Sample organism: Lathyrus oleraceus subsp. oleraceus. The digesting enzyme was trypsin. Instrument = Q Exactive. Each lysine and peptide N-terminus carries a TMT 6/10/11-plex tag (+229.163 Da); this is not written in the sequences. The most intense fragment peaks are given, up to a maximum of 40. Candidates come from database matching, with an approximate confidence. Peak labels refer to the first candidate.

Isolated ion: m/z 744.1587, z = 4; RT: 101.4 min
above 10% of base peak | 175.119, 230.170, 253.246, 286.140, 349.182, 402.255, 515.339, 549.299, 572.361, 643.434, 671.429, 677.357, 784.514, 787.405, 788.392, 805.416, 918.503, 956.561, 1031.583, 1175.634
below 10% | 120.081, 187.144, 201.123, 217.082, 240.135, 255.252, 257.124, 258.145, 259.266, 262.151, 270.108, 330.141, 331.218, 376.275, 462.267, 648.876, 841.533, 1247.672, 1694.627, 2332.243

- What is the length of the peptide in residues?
  Residue count: 28.

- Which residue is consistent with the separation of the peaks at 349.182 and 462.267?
  Spacing 113.085 -> leucine or isoleucine (L/I), residue mass 113.084.

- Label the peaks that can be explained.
  671.43: b5
956.56: b8
572.36: b4
805.42: y7
784.51: b6
918.50: y8
402.26: b2
286.14: internal LGD
549.30: y5
677.36: y6
1175.63: y11
515.34: b3
1031.58: y9
788.39: y7-NH3
643.43: a5
230.17: intact tag
787.41: y7-H2O
175.12: y1
349.18: y3
841.53: b7
462.27: y4
331.22: b1
330.14: internal GSNA
262.15: y2
240.14: internal LGS-H2O
217.08: internal DT
201.12: internal SL
257.12: internal QQ
258.15: internal LGS

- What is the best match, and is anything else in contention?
  TAIGVLGDLADTLGSNAGSLIQQSLSSR
ID confidence: 99%

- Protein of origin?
  Importin subunit beta-1 (KIW84_052354, A0A9D5AHA8, Pisum sativum), residues 813 to 840.

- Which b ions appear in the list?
  b1, b2, b3, b4, b5, b6, b7 and b8.